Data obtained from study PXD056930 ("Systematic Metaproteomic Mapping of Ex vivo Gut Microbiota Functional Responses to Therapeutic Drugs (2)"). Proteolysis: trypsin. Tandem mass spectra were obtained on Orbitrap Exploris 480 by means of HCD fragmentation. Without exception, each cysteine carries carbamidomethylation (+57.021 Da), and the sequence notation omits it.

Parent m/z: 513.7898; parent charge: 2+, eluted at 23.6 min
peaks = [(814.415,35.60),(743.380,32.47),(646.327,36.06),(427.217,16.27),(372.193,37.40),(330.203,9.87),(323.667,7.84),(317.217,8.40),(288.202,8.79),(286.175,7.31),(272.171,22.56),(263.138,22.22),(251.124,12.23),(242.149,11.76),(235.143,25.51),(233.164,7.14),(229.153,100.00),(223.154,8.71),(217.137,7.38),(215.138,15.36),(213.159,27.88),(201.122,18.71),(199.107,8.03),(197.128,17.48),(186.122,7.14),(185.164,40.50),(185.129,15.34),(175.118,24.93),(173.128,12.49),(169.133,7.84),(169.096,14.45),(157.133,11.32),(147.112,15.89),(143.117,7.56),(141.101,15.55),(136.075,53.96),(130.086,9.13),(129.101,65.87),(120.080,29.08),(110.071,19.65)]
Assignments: y1 +R at 175.12, y5 at 646.33, y5++ at 323.67, y6 +P at 743.38, y6++ at 372.19, y7 +A at 814.42, b2 +LV at 213.16, a2 at 185.16, Y immonium at 136.08
Candidates:
#1 LVAPPNPYR (85%)
#2 something unlisted (15%)
PTMs: none
Cleavages seen: 4 of 8
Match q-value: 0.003
Measured neutral mass: 1025.565 Da
Cleavage: one end was not made by the enzyme
Order taken from the database: L1-V2, P5-Y8